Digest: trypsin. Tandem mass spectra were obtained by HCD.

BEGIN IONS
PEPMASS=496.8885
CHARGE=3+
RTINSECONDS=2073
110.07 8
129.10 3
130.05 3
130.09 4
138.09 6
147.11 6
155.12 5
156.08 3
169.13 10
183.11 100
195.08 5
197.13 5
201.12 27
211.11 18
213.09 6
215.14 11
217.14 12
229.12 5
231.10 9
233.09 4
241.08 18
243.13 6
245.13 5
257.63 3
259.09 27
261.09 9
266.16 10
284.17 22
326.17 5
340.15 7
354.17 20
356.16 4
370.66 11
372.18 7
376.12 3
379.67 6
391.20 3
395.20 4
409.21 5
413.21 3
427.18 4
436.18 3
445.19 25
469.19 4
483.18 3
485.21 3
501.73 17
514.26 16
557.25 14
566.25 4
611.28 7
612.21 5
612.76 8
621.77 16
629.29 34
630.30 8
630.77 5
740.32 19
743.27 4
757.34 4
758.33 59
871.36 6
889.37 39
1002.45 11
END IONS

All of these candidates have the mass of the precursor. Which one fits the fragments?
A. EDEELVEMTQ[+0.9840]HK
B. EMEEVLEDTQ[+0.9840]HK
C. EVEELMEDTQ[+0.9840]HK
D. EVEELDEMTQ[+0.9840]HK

EVEELMEDTQ[+0.9840]HK, choice C.

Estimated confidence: confident, 99%
Assigned peaks: y6 758.33; y7 889.37; y5 629.29; a2 201.12; internal-EE 259.09; y7++ 445.19; y2 284.17; internal-EEL-H2O 354.17; y6-H2O 740.32; internal-EE-H2O 241.08; b2-H2O 211.11; y8++ 501.73; y4 514.26; y10-H2O++ 621.77; y9-H2O++ 557.25; internal-LM-CO 217.14; internal-EL-CO 215.14; y6-H2O++ 370.66; y8 1002.45; y2-H2O 266.16; internal-TQ[+0.9840] 231.10; internal-ME 261.09; immonium H 110.07; b3-H2O 340.15; internal-EEL 372.18; y5-H2O 611.28; y1 147.11; internal-TQ[+0.9840]-H2O 213.09; y7-H2O 871.36; y6++ 379.67; internal-EL 243.13; internal-LM 245.13; b2 229.12; y10++ 630.77; internal-ME-CO 233.09; b4-H2O 469.19; y9++ 566.25; y3-H2O 395.20; y1-NH3 130.09; internal-MED 376.12; internal-DTQ[+0.9840]H 483.18; y3 413.21; y1-H2O 129.10; y7-H2O++ 436.18; y4++ 257.63